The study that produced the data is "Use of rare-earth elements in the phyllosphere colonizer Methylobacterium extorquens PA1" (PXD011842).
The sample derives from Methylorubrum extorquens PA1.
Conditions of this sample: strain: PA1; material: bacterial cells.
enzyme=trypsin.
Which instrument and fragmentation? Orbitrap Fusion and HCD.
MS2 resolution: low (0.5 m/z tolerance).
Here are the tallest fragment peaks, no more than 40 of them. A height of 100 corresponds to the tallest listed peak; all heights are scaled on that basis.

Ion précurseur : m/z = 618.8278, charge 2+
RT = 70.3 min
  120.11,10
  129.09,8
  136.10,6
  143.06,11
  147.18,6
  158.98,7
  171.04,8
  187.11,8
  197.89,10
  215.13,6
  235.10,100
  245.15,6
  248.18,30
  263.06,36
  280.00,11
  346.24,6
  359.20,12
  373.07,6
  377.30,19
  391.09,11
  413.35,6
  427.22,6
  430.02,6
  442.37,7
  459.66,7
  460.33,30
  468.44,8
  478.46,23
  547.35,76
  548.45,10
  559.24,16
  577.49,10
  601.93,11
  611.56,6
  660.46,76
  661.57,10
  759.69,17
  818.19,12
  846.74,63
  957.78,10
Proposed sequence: DFQSVIGIETK (prob. 99%)
Modifications: none | Calculated monoisotopic mass: 1235.6398 Da | Explained intensity: 79% | Bonds covered: 8 of 10 | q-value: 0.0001
Ions assigned: [(147.18, "y1"), (248.18, "y2"), (377.30, "y3"), (547.35, "y5"), (660.46, "y6"), (759.69, "y7"), (846.74, "y8"), (263.06, "b2"), (391.09, "b3"), (478.46, "b4"), (577.49, "b5"), (129.09, "y1-H2O"), (359.20, "y3-H2O"), (245.15, "b2-H2O"), (373.07, "b3-H2O"), (460.33, "b4-H2O"), (559.24, "b5-H2O"), (235.10, "a2"), (120.11, "imm. F"), (548.45, "y5 13C"), (661.57, "y6 13C")]